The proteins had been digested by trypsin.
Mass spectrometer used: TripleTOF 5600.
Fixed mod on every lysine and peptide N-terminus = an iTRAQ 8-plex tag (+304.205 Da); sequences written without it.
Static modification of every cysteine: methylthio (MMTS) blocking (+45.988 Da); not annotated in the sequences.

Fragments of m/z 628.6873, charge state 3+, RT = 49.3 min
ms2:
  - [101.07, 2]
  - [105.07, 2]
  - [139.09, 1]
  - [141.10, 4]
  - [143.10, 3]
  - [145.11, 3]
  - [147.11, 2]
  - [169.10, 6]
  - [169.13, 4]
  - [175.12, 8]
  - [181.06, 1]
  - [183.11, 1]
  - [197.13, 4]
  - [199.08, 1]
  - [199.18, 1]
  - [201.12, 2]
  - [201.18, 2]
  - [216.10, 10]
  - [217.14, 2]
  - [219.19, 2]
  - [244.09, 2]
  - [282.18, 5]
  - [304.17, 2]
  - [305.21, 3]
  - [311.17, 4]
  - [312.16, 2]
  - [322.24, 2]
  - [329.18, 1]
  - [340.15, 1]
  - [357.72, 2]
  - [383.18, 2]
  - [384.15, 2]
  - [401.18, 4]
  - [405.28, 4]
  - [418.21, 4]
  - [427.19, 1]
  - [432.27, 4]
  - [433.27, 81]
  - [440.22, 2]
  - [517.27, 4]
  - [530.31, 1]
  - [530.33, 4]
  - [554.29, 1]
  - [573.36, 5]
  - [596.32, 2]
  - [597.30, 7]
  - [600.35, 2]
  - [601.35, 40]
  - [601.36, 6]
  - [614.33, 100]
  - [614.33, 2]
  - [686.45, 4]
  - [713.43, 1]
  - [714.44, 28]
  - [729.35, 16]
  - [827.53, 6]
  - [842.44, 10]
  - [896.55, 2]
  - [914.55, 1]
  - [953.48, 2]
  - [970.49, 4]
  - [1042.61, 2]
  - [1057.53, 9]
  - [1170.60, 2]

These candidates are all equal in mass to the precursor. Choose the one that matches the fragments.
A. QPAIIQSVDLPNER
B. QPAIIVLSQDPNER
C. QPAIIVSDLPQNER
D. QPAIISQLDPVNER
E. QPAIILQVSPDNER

Option D: QPAIISQLDPVNER. How many b and y ions does each candidate match? 12 for A, 10 for B, 10 for C, 17 for D and 10 for E.

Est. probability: 0.99
Explained peaks:
101.07	immonium Q
141.10	int PA-CO
169.10	int PA
169.13	int PV-CO
175.12	y1
183.11	int IS-H2O
197.13	int PV
201.12	int IS
216.10	int SQ
244.09	int NE
282.18	int PAI
304.17	y2
311.17	int PVN
329.18	int ISQ
401.18	y3-NH3
405.28	a1
418.21	y3
433.27	b1
440.22	int PVNE
517.27	y4
530.33	b2
573.36	a3
596.32	y5-H2O
597.30	y5-NH3
601.36	b3
614.33	y5
686.45	a4
714.44	b4
729.35	y6
827.53	b5
842.44	y7
896.55	b6-H2O
914.55	b6
953.48	y8-NH3
970.49	y8
1042.61	b7
1057.53	y9
1170.60	y10